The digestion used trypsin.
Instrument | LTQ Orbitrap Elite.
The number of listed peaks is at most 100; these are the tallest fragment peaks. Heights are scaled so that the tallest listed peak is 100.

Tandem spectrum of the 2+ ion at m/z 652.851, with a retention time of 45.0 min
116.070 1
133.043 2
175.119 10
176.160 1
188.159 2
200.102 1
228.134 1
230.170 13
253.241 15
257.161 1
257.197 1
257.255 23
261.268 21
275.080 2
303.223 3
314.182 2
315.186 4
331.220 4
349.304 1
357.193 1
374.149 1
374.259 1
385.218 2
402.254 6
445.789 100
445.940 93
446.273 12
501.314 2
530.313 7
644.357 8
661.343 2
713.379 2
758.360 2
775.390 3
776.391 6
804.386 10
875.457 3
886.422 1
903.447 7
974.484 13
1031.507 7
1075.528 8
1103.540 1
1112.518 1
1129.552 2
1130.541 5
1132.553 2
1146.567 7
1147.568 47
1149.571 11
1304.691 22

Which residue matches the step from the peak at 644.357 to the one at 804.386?
The separation is 160.029, consistent with cysteine (C) with carbamidomethylation at residue mass 160.031.

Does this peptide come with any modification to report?
Yes, a TMT 6/10/11-plex tag on the N-terminus and carbamidomethylation on C5.

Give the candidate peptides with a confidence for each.
[+229.1629]-TAQNC[+57.0215]VAGVR
Reliability: secure

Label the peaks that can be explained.
mz,ion
175.119,y1
501.314,y5
661.343,y6
775.390,y7
331.220,b1
402.254,b2
530.313,b3
644.357,b4
804.386,b5
903.447,b6
974.484,b7
1031.507,b8
257.161,y2-NH3
314.182,y3-NH3
385.218,y4-NH3
758.360,y7-NH3
886.422,b6-NH3
303.223,a1
374.259,a2
776.391,a5
875.457,a6
1304.691,parent
133.043,imm(C(cam))
230.170,whole tag

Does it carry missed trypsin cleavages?
Zero.

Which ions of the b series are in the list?
b1, b2, b3, b4, b5, b6, b7 and b8.

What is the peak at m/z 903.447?
The ion at m/z 903.447 is b6, corresponding to the first 6 residues (TAQNCV), charge 1+.